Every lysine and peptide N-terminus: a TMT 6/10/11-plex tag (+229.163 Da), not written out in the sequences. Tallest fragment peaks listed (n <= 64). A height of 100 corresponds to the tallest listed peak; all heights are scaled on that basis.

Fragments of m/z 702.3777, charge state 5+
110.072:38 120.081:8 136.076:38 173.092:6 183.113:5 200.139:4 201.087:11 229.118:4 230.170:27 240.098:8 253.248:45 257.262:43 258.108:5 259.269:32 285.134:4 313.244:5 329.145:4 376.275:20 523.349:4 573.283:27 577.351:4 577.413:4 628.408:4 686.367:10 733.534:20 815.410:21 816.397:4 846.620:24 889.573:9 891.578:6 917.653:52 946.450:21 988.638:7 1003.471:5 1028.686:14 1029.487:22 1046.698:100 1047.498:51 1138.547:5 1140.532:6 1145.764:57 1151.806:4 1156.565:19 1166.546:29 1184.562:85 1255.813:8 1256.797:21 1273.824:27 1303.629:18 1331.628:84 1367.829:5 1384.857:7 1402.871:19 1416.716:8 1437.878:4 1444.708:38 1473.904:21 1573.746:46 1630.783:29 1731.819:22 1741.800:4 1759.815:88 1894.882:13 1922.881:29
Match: unidentified

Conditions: Biological source: Lathyrus oleraceus subsp. oleraceus. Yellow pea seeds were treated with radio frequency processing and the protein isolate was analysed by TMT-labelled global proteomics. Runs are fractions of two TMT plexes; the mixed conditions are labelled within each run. Recorded for this sample: material: seed protein isolate. The digest was prepared with trypsin. Acquired on Q Exactive.